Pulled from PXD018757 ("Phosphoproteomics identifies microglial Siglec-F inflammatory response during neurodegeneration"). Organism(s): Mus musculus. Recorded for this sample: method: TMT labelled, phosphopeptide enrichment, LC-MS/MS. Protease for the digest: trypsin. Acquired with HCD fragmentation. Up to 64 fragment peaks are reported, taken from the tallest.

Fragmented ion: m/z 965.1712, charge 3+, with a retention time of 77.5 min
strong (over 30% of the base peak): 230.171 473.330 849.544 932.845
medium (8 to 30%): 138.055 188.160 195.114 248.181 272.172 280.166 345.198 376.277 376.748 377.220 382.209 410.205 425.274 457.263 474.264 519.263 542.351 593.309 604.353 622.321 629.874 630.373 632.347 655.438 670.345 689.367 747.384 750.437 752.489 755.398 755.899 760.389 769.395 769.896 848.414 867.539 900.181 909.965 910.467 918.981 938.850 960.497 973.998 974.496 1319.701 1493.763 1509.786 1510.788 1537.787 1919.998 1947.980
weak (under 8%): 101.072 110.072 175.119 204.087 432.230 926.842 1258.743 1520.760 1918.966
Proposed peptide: [TMT6plex]-DSSLGPGRGEGPPTPPSQPPLS[Phospho]PK[TMT6plex]
Estimated confidence: 0.99
Molecular formula: C118[13C]8H204N31[15N]2O42P; Error: +4.5 ppm; Intensity explained: 65%; Backbone bonds with an ion: 12 of 23; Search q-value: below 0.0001; From protein: Phosphatidylinositol 3,4,5-trisphosphate 5-phosphatase 1 (Inpp5d, Q9ES52); Precursor neutral mass: 2892.492 Da
Peak assignments:
m/z 376.277: y1
m/z 473.330: y2
m/z 474.264: y6++
m/z 345.198: b1
m/z 432.230: b2
m/z 519.263: b3
m/z 632.347: b4
m/z 689.367: b5
m/z 593.309: b10++
m/z 670.345: b12++
m/z 1537.787: b14
m/z 769.395: b14++
m/z 909.965: b17++
m/z 973.998: b18++
m/z 542.351: y3-H3PO4
m/z 622.321: y3-H2O
m/z 655.438: y4-H3PO4
m/z 752.489: y5-H3PO4
m/z 376.748: y5-H3PO4++
m/z 849.544: y6-H3PO4
m/z 425.274: y6-H3PO4++
m/z 1258.743: y10-H3PO4
m/z 629.874: y10-H3PO4++
m/z 910.467: y15-H2O++
m/z 1520.760: b14-NH3
m/z 760.389: b14-H2O++
m/z 604.353: a4
m/z 1509.786: a14
m/z 195.114: internal PP
m/z 410.205: internal PPSQ
m/z 101.072: Imm-Q
m/z 230.171: intact tag
m/z 630.373: y10-H3PO4++ isotope
m/z 769.896: b14++ isotope
m/z 974.496: b18++ isotope
m/z 1510.788: a14 isotope